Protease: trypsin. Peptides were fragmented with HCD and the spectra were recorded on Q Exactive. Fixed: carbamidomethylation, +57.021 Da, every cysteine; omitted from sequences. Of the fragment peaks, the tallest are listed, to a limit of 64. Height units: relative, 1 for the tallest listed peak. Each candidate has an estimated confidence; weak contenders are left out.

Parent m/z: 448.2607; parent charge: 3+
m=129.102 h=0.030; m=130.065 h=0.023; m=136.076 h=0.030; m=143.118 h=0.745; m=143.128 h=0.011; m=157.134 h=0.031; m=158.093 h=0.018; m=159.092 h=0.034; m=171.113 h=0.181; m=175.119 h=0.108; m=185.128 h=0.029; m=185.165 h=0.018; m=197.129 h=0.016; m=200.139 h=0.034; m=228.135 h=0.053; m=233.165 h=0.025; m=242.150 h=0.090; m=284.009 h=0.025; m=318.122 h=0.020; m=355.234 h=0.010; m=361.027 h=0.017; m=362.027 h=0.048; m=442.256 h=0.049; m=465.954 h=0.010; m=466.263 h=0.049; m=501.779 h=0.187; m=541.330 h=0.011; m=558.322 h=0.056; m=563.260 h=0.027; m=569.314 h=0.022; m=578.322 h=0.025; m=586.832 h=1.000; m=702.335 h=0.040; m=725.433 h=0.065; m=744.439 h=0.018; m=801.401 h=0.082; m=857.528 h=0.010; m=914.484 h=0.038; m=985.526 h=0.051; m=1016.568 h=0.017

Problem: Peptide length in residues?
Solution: It has 12 residues.

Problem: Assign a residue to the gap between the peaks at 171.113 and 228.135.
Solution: Gap 57.022: glycine (G), residue mass 57.021.

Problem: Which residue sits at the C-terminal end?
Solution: R, that is, arginine.

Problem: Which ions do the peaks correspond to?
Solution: y1 = 175.119, y4 = 563.260, y7^2 = 466.263, y8^2 = 501.779, y9^2 = 558.322, y10^2 = 586.832, b2 = 171.113, b3 = 228.135, y1-NH3 = 158.093, y2-NH3 = 318.122, y5-NH3 = 702.335, y6-NH3 = 801.401, y7-NH3 = 914.484, y8-NH3 = 985.526, y10-NH3^2 = 578.322, a2 = 143.118, a3 = 200.139, precursor-H2O^3 = 442.256, internal LA-CO = 157.134, internal LA = 185.128, internal GLA = 242.150, internal IGLA = 355.234

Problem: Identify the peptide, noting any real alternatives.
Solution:
1. GIGLAIVRDLCR (near certain, 99%)

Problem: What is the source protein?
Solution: Carbonyl reductase [NADPH] 1 (CBR1, P16152), residues 16 to 27.